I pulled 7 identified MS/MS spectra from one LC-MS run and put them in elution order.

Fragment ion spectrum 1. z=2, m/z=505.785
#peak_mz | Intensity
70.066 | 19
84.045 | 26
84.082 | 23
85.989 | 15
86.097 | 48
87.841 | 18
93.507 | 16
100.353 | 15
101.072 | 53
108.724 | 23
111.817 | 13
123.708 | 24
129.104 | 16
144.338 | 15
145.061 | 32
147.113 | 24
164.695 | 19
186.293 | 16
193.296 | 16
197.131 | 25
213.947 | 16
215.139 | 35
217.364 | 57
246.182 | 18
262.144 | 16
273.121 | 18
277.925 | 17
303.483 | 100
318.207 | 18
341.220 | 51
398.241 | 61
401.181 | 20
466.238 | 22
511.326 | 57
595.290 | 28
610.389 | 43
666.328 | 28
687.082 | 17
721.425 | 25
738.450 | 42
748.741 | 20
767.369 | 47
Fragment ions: {"y4": 398.241, "y5": 511.326, "imm(Q)": 101.072, "y3": 341.220, "imm(L/I)": 86.097, "y6": 610.389, "y7": 738.450, "b2": 145.061, "imm(Q-NH3)": 84.045, "y7-NH3": 721.425, "y1": 147.113, "imm(K-NH3)": 84.082, "b4": 401.181, "imm(P)": 70.066, "b3": 273.121, "y1-H2O": 129.104}
Matches:
* SGQQVLGPPK [0.99]
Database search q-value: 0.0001; Protein: GH01724p (p47, Q7K3Z3); Organism: Drosophila melanogaster; Measured neutral mass: 1009.555 Da; Residues the ladder does not order: S1-G2

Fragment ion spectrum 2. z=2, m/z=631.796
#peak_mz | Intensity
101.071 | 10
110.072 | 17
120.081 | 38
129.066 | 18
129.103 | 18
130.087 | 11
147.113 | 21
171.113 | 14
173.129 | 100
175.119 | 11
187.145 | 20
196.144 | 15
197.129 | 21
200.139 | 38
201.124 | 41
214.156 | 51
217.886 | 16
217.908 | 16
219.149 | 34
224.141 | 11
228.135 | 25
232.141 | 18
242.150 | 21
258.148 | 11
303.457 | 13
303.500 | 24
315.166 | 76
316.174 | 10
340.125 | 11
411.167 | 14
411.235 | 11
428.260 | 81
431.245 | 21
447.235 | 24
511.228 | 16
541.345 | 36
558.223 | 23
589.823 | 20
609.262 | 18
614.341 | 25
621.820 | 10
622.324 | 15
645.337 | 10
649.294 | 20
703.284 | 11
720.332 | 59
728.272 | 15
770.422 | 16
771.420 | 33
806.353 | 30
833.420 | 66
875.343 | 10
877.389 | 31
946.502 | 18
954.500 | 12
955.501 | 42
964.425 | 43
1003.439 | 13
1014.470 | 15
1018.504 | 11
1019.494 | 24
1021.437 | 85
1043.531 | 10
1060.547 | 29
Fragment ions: {"y9": 1021.437, "a3": 214.156, "y8": 964.425, "imm(F)": 120.081, "y7": 877.389, "y6": 806.353, "y3": 431.245, "y1": 147.113, "b3": 242.150, "y1-H2O": 129.103, "b2": 129.066, "imm(H)": 110.072, "y9^2+": 511.228, "y9-H2O": 1003.439, "int(LGS)": 258.148, "b3-H2O": 224.141, "y1-NH3": 130.087, "y5": 645.337, "a2": 101.071}
Matches:
* GALGSAC[+58.0055]VDHFK [0.90]
Protein: Dihydropteridine reductase (Dhpr, Q9VSU6); Organism: Drosophila melanogaster; Measured neutral mass: 1261.577 Da

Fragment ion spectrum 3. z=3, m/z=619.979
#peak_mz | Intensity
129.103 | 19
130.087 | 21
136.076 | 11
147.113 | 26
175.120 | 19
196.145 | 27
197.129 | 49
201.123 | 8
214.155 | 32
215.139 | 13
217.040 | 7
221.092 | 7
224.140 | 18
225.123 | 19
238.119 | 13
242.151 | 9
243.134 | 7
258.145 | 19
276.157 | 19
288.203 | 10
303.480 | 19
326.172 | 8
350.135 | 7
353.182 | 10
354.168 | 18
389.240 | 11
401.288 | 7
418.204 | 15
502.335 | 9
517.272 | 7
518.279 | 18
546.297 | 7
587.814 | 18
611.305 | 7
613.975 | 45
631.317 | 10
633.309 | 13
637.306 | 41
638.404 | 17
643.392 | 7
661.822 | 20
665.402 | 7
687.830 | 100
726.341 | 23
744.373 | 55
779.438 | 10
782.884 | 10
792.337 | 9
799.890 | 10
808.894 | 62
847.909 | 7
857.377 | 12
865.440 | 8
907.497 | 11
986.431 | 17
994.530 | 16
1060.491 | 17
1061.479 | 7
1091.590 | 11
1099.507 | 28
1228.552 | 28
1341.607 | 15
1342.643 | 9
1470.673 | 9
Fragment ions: {"y12^2+": 687.830, "y14^2+": 808.894, "y13^2+": 744.373, "int(IT-H2O)": 197.129, "prec-H2O^3+": 613.975, "y11^2+": 637.306, "a2": 214.155, "y1": 147.113, "b13-H2O^2+": 726.341, "y1-NH3": 130.087, "b12-H2O^2+": 661.822, "b2-NH3": 225.123, "y2-H2O": 258.145, "y1-H2O": 129.103, "y2": 276.157, "y4": 518.279, "b2-H2O": 224.140, "b3-NH3": 354.168, "y9": 1060.491, "int(IT)": 215.139, "y5": 633.309, "y3": 389.240, "b14-H2O^2+": 782.884, "b3-H2O": 353.182, "y14-H2O^2+": 799.890, "b2": 242.151, "y15^2+": 865.440, "int(LE)": 243.134, "b15-NH3^2+": 847.909}
Matches:
* QLEITGRPTNDDELEK [0.99]
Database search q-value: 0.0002; Protein: Syntaxin-1A (Syx1A, Q24547); Organism: Drosophila melanogaster; Measured neutral mass: 1856.915 Da; Residues the ladder does not order: G6-R7, P8-D11

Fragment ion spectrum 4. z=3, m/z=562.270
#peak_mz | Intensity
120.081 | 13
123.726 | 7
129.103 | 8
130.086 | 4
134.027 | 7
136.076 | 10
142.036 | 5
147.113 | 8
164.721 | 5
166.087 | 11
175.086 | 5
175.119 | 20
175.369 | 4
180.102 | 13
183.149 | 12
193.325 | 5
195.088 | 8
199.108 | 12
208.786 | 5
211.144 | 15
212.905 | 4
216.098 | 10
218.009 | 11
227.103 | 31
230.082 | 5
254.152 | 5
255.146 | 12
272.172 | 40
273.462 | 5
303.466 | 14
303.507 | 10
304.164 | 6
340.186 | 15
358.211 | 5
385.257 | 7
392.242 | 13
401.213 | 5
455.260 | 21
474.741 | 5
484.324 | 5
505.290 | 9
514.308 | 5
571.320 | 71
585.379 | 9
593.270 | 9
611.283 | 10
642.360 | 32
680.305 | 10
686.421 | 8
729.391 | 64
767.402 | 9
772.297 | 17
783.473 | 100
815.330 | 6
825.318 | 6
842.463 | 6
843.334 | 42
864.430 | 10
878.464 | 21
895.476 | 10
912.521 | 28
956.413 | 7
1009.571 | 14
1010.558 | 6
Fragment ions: {"y5": 571.320, "y7": 729.391, "b8": 843.334, "y2": 272.172, "y6": 642.360, "y1": 175.119, "b7": 772.297, "y2-NH3": 255.146, "int(SAG)": 216.098, "b6": 611.283, "b6-H2O": 593.270, "b2": 195.088, "b9": 956.413, "y8": 842.463, "b8-H2O": 825.318, "y4": 514.308, "y3": 401.213}
Matches:
* GHESTVC[+58.0055]ALSAGLEPR [0.90]
Protein: Phospholipase A2 activating protein homolog (Plap, Q9GUB1); Organism: Drosophila melanogaster; Measured neutral mass: 1683.788 Da
Likely also present: LPEPTTVLPR/2 at m/z 561.83, with b2 211.144, b3 340.186, y3 385.257, y4 484.324, y6 686.421, y7 783.473, y8 912.521, y9 1009.571

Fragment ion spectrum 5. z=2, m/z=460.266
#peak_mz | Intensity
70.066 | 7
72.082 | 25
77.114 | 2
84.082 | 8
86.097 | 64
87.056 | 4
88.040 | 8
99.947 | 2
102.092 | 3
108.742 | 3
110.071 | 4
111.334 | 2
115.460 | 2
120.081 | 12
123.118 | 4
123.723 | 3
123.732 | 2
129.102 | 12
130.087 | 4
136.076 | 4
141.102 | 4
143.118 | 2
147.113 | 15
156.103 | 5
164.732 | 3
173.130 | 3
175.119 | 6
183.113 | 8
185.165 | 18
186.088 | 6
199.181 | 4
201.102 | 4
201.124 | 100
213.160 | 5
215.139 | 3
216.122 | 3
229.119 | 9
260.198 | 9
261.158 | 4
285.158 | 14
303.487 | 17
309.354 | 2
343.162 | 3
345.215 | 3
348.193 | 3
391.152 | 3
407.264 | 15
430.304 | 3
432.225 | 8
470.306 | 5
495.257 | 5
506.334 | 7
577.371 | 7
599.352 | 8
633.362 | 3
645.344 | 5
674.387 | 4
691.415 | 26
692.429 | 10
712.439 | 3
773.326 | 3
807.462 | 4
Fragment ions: {"a2": 201.124, "imm(L/I)": 86.097, "y6": 691.415, "imm(V)": 72.082, "y1": 147.113, "y3": 407.264, "int(NAV)": 285.158, "imm(F)": 120.081, "y1-H2O": 129.102, "y2": 260.198, "b2": 229.119, "a1": 88.040, "imm(K-NH3)": 84.082, "int(NAVF)": 432.225, "y5": 577.371, "y4": 506.334, "int(NA)": 186.088, "b5-H2O": 495.257, "y6-NH3": 674.387, "y1-NH3": 130.087, "imm(N)": 87.056, "b3": 343.162}
Matches:
* DINAVFLK [0.99]
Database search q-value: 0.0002; Protein: LD45906p (temp, Q9W501); Organism: Drosophila melanogaster; Measured neutral mass: 918.517 Da; Residues the ladder does not order: D1-I2

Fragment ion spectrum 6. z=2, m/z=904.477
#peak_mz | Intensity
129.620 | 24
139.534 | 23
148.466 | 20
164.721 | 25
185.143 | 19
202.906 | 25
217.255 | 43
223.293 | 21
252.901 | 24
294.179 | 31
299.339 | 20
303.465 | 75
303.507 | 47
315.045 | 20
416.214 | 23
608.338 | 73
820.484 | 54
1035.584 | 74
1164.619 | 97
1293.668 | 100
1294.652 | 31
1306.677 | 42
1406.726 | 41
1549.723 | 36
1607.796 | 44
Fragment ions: {"y12": 1293.668, "y11": 1164.619, "y10": 1035.584, "y6": 608.338, "y8": 820.484, "y16": 1607.796, "y13": 1406.726, "y2": 294.179}
Matches:
* VTGGSLEESQLVSGVAFK [0.90]
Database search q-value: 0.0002; Protein: T-complex protein 1 subunit eta (CCT7, Q9VHL2); Organism: Drosophila melanogaster; Measured neutral mass: 1806.939 Da; Residues the ladder does not order: V1-T2, G3-S5, S9-Q10, L11-V12, S13-A16, F17-K18

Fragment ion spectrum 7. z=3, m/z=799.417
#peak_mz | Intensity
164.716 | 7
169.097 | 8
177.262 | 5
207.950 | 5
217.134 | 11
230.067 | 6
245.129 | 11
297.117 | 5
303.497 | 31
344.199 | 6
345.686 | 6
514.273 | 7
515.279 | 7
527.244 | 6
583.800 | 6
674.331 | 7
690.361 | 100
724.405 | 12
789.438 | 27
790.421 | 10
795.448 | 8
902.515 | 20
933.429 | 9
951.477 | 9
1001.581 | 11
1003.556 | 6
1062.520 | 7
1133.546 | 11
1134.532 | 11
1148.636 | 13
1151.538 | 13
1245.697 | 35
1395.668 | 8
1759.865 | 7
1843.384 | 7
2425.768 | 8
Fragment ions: {"y6": 690.361, "y11": 1245.697, "y7": 789.438, "y8": 902.515, "y10": 1148.636, "b11": 1151.538, "b11-H2O": 1133.546, "y9": 1001.581, "b11-NH3": 1134.532, "y4-NH3^2+": 245.129, "b9": 933.429, "int(AP)": 169.097, "b13": 1395.668, "y6^2+": 345.686, "int(PFV)": 344.199}
Matches:
* TAFSPDSLNFAPFVLVPSSFPR [0.90]
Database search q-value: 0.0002; Measured neutral mass: 2395.229 Da; Residues the ladder does not order: T1-N9, F10-A11, P17-R22

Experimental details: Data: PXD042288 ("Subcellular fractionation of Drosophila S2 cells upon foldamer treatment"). Species of origin: Drosophila melanogaster. Recorded for this sample: material: cultured cells; medium: Schneider's Drosophila medium; time: 48 h. The peptides result from digestion with trypsin. Data were collected with HCD fragmentation on Q Exactive HF.